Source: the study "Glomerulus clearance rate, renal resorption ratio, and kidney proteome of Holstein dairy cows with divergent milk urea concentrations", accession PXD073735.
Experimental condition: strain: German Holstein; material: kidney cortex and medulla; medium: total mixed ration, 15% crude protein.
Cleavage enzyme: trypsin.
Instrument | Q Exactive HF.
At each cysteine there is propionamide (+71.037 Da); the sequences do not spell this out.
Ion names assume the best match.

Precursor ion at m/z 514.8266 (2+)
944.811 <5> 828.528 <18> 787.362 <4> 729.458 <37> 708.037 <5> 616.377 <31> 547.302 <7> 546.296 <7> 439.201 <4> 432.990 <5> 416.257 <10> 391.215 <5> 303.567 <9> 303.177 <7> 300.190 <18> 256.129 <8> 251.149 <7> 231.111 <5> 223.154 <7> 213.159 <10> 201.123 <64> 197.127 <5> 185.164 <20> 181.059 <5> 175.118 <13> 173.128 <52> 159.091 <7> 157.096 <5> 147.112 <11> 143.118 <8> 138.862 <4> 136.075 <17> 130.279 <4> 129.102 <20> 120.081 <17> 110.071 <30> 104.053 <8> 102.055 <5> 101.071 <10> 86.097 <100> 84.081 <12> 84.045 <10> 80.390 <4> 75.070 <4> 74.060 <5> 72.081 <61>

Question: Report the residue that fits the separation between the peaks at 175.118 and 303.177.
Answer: The two peaks differ by 128.059; this matches glutamine (Q), residue mass 128.059.

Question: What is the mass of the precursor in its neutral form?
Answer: 1027.639 Da, where the mass equals 2 times (m/z − 1.00728).

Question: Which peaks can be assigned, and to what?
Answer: 175.118 (y1 +R), 303.177 (y2 +Q), 416.257 (y3 +L), 616.377 (y5 +TV), 729.458 (y6 +L), 828.528 (y7 +V), 201.123 (b2 +SL), 300.190 (b3 +V), 173.128 (a2), 185.164 (internal LV-CO), 213.159 (internal LV), 72.081 (immonium V), 74.060 (immonium T), 84.045 (immonium Q-NH3), 86.097 (immonium L/I), 101.071 (immonium Q)

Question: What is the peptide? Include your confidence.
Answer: SLVLTVLQR
Conf.: confident, 99%

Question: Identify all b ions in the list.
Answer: b2 and b3.